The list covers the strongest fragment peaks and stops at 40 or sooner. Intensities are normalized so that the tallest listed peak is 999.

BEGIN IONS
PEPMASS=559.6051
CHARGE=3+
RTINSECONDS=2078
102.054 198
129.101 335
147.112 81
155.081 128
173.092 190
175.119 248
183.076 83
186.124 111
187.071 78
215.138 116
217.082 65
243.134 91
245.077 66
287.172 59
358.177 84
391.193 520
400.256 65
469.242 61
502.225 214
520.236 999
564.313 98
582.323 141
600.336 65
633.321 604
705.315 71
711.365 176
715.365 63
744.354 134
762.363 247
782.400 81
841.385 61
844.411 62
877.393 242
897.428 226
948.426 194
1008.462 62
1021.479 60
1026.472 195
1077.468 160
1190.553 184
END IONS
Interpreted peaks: 102.054 a1, 173.092 a2, 175.119 y1, 183.076 b2-H2O, 186.124 int. GK, 187.071 int. AD, 215.138 int. LE-CO, 217.082 int. ES, 243.134 int. LE, 245.077 int. DE, 287.172 int. TGK, 391.193 y3, 400.256 int. TGKL, 469.242 b5-H2O, 502.225 y4-H2O, 520.236 y4, 582.323 b6-H2O, 600.336 b6, 633.321 y5, 711.365 b7-H2O, 744.354 y6-H2O, 762.363 y6, 782.400 b8-H2O, 877.393 y7, 897.428 b9-H2O, 948.426 y8, 1026.472 b10-H2O, 1077.468 y9, 1190.553 y10
Matches:
1. EATGKLEADELESER (prob. 99%)
Elemental formula: C68H113N19O30 | Calculated monoisotopic mass: 1675.7901 Da | Precursor mass error: +2.0 ppm | Bonds covered: 9 of 14 | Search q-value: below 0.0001 | Protein match: MAG1 (MAG1, S8F4K6) | Position in protein: 226-240 | Protein's organism: Toxoplasma gondii | Stretches of unproven order: E1-K5, S13-E14

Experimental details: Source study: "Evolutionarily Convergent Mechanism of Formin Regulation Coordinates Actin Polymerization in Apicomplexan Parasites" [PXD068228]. Origin (species): Toxoplasma gondii ME49. The sample: strain: ME49; extract: in-gel tryptic digest. Protease for the digest: trypsin. Spectra were acquired on Orbitrap Eclipse.